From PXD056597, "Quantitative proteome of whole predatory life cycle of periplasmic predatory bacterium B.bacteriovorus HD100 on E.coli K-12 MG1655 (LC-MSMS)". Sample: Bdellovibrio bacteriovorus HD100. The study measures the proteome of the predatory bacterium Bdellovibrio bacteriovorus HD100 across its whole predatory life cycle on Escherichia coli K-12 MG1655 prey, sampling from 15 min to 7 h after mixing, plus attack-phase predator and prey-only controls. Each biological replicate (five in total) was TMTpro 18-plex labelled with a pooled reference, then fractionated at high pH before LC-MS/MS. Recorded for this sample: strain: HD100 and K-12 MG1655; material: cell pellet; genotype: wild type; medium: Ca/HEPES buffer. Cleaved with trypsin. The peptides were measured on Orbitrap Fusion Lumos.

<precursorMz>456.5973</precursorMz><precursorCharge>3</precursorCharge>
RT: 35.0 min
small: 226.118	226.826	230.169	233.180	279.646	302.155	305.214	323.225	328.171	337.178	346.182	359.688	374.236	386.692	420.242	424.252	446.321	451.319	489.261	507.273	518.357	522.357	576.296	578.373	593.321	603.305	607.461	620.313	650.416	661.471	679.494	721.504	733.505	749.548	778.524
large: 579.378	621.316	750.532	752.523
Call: [TMTpro]-DSNPAGAK[TMTpro]
Confidence: 0.99
PTMs: a TMTpro tag on the N-terminus and a TMTpro tag on K8
Chemical formula: C46[13C]14H100N12[15N]4O19
Monoisotopic mass: 1366.7702 Da
Precursor mass error: -0.1 ppm
Explained intensity: 46%
Backbone bonds with an ion: 7 of 7
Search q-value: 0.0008
Organism: Bdellovibrio bacteriovorus
Residues the ladder does not order: none
Peak identities:
int PAG: 226.118
intact tag: 305.214
y5++: 374.236
b1: 420.242
y1: 451.319
b2-H2O: 489.261
b2: 507.273
y2: 522.357
y3: 579.378
a3: 593.321
b3-H2O: 603.305
b3: 621.316
y4: 650.416